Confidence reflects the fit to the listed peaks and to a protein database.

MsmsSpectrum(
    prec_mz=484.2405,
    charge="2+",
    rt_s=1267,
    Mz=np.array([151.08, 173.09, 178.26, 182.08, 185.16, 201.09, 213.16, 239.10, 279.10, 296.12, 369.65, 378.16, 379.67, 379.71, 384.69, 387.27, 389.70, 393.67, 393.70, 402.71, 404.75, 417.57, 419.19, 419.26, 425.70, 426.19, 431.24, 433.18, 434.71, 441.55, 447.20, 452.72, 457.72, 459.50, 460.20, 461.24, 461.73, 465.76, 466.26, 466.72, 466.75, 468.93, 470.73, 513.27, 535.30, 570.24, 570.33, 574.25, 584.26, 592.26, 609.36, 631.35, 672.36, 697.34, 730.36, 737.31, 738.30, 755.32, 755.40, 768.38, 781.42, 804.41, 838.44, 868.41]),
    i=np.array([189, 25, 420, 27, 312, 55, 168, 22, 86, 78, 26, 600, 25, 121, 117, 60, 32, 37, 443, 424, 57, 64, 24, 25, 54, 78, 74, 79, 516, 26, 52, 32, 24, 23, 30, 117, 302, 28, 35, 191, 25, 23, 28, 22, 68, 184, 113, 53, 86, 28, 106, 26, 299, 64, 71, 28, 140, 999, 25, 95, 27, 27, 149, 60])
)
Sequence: VLGQHHNY
Estimated confidence: 99%
PTMs: none
Formula: C43H62N14O12
Mass error: -0.7 ppm
Intensity explained: 53%
Cleavages seen: 6 of 7
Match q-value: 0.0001
Species: Homo sapiens
Peak identities: y1 182.08 | a2 185.16 | b2 213.16 | y2-NH3 279.10 | y2 296.12 | y6-NH3 2+ 369.65 | y6 2+ 378.16 | b7 2+ 393.70 | y7-NH3 2+ 426.19 | y3 433.18 | y7 2+ 434.71 | internal-GQHH 460.20 | b5 535.30 | y4 570.24 | b6 672.36 | y6-NH3 738.30 | y6 755.32 | y7 868.41
Likely interfering peptide: AEALHAHGY (2+), giving b2 201.09 | y2 239.10 | y4 447.20 | y5 584.26 | y6 697.34 | b7 730.36 | y7 768.38

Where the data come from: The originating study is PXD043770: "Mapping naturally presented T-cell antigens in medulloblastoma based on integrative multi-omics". The sample analysed here came from Homo sapiens. Immunopeptidomics atlas of medulloblastoma: HLA class I and class II peptides were immunoprecipitated from tumors of patients and sequenced by LC-MS/MS to find tumor-associated antigens, compared against a benign immunopeptidome database and integrated with transcriptomic and epigenetic data. Each tumor gives HLA class I and, for some, class II eluates, often with repeated injections. The peptides under study were measured in the absence of a protease digestion step. The peptide ions were fragmented by CID; the mass spectrometer was Orbitrap Fusion Lumos.